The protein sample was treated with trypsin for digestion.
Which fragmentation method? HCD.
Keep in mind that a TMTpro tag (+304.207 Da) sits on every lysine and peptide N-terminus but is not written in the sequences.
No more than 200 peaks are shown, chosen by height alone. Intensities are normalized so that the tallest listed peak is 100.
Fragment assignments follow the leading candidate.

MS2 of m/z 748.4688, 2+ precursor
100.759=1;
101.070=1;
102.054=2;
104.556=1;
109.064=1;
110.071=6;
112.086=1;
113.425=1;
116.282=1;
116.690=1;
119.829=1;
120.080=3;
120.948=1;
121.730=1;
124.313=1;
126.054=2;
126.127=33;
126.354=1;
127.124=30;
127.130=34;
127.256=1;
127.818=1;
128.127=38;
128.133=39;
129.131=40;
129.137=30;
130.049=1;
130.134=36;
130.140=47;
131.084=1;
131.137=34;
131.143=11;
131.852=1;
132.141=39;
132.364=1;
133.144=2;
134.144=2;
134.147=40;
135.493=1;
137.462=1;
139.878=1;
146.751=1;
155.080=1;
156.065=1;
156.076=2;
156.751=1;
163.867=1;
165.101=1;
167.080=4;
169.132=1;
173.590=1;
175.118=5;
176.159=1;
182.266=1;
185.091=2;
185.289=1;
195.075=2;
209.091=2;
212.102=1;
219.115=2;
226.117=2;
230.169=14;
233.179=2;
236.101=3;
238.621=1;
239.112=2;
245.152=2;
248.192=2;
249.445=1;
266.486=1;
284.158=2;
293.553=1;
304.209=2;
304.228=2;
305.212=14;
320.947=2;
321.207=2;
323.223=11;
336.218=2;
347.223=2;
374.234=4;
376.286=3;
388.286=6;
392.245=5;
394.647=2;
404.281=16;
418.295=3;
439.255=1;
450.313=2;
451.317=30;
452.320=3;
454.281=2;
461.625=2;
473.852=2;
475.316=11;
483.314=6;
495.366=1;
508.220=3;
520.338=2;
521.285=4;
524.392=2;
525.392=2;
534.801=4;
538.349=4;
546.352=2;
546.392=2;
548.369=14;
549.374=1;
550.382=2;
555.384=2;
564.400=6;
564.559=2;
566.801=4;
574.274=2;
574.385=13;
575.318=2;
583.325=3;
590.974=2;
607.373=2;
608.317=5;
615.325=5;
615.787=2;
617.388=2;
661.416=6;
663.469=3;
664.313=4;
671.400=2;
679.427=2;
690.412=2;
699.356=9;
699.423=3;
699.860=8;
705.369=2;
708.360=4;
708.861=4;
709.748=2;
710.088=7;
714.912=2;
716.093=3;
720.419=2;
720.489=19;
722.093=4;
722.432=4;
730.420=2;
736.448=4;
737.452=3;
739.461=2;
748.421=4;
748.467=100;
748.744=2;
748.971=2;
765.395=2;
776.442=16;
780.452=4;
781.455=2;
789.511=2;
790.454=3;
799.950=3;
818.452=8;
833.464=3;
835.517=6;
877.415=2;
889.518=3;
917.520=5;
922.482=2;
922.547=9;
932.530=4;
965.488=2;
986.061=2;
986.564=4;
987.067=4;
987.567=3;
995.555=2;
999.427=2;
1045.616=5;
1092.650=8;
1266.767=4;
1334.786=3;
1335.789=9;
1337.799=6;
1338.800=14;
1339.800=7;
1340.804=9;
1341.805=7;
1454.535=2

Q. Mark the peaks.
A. 126.13 -> tag reporter; 127.12 -> tag reporter; 127.13 -> tag reporter; 128.13 -> tag reporter; 128.13 -> tag reporter; 129.13 -> tag reporter; 129.14 -> tag reporter; 130.13 -> tag reporter; 130.14 -> tag reporter; 131.14 -> tag reporter; 131.14 -> tag reporter; 132.14 -> tag reporter; 133.14 -> tag reporter; 134.14 -> tag reporter; 134.15 -> tag reporter; 305.21 -> whole tag; 376.29 -> a1; 404.28 -> b1; 451.32 -> y1; 452.32 -> y1 13C; 475.32 -> b2; 546.39 -> a3; 564.40 -> y2; 574.39 -> b3; 661.42 -> b4; 663.47 -> y3; 720.49 -> y4; 739.46 -> precursor-18^2; 748.47 -> precursor^2; 748.97 -> precursor^2 13C; 776.44 -> b5; 833.46 -> b6; 835.52 -> y5; 922.55 -> y6; 932.53 -> b7; 1045.62 -> b8; 1092.65 -> y8

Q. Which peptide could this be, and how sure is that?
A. VAVSDGVIK
Posterior probability: 0.99

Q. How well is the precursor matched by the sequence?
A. Computed m/z 748.4706, giving -2.4 ppm error.